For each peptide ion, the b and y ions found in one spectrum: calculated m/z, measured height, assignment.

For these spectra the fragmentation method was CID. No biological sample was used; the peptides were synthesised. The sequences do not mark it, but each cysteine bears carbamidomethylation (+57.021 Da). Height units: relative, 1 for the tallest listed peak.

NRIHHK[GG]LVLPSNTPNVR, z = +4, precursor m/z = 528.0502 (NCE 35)
[
175.119 (0.02) [y1]
243.145 (0.14) [y4++]
261.151 (0.02) [b4++]
274.187 (0.02) [y2]
293.669 (0.04) [y5++]
329.680 (0.03) [b5++]
338.530 (0.01) [b7+++]
350.690 (0.03) [y6++]
371.553 (0.05) [b8+++]
388.230 (0.04) [y3]
394.206 (0.02) [y7++]
409.247 (0.12) [b9+++]
441.598 (0.26) [b10+++]
442.733 (0.09) [y8++]
450.749 (0.07) [b6++]
470.609 (0.29) [b11+++]
484.616 (0.04) [y12+++]
485.283 (0.76) [y4]
499.275 (0.05) [y9++]
507.291 (0.06) [b7++]
508.623 (0.34) [b12+++]
521.294 (0.16) [b4]
530.302 (0.07) [y13+++]
542.306 (1.00) [b13+++]
548.809 (0.02) [y10++]
556.825 (0.08) [b8++]
574.657 (0.04) [b14+++]
575.988 (0.02) [y14+++]
586.331 (0.10) [y5]
605.351 (0.03) [y11++]
612.671 (0.03) [b15+++]
613.367 (0.66) [b9++]
645.694 (0.03) [b16+++]
658.353 (0.02) [b5]
661.894 (0.02) [b10++]
665.717 (0.03) [y16+++]
700.374 (0.08) [y6]
705.410 (0.22) [b11++]
726.420 (0.02) [y12++]
762.431 (0.15) [b12++]
787.406 (0.02) [y7]
794.950 (0.04) [y13++]
812.955 (0.11) [b13++]
884.458 (0.01) [y8]
]

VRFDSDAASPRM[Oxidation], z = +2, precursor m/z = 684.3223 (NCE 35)
[
256.177 (0.04) [b2]
403.245 (0.01) [b3]
419.207 (0.05) [y3]
431.706 (0.02) [b8++]
483.203 (0.01) [y9++]
506.239 (0.09) [y4]
518.272 (0.54) [b4]
577.276 (0.06) [y5]
601.799 (0.24) [b11++]
605.304 (0.07) [b5]
634.788 (0.04) [y11++]
648.313 (0.68) [y6]
720.331 (1.00) [b6]
763.340 (0.03) [y7]
791.368 (0.03) [b7]
850.372 (0.34) [y8]
862.405 (0.06) [b8]
949.437 (0.13) [b9]
965.399 (0.04) [y9]
1112.468 (0.08) [y10]
]